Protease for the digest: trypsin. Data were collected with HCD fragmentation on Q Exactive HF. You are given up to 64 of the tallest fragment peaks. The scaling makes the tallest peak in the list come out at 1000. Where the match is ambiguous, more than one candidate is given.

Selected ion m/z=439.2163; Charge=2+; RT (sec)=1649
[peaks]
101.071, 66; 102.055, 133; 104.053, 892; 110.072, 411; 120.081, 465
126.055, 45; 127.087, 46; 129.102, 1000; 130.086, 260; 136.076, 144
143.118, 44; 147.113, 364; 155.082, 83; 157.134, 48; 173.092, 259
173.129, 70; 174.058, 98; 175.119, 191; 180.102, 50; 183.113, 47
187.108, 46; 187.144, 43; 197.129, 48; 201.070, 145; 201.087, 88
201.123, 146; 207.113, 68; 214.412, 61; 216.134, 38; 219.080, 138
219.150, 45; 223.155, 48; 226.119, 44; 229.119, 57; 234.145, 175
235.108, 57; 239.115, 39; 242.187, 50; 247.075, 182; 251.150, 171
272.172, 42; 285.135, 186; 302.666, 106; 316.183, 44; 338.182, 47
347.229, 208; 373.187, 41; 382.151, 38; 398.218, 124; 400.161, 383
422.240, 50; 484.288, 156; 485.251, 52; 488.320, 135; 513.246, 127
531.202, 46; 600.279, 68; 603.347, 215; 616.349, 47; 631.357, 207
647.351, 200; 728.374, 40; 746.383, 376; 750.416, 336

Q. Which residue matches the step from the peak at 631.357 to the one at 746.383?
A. Measured gap 115.026 versus residue mass 115.027: a match to aspartate (D).

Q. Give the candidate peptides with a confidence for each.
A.
* MDFHLSK (confident, 99%)

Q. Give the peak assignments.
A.
147.113  y1
234.145  y2
347.229  y3
484.288  y4
631.357  y5
316.183  y5++
746.383  y6
247.075  b2
531.202  b4
129.102  y1-H2O
130.086  y1-NH3
216.134  y2-H2O
728.374  y6-H2O
219.080  a2
173.129  internal LS-CO
183.113  internal LS-H2O
201.123  internal LS
223.155  internal HL-CO
251.150  internal HL
285.135  internal FH
338.182  internal HLS
398.218  internal FHL
400.161  internal DFH
485.251  internal FHLS
513.246  internal DFHL
104.053  imm M
110.072  imm H
120.081  imm F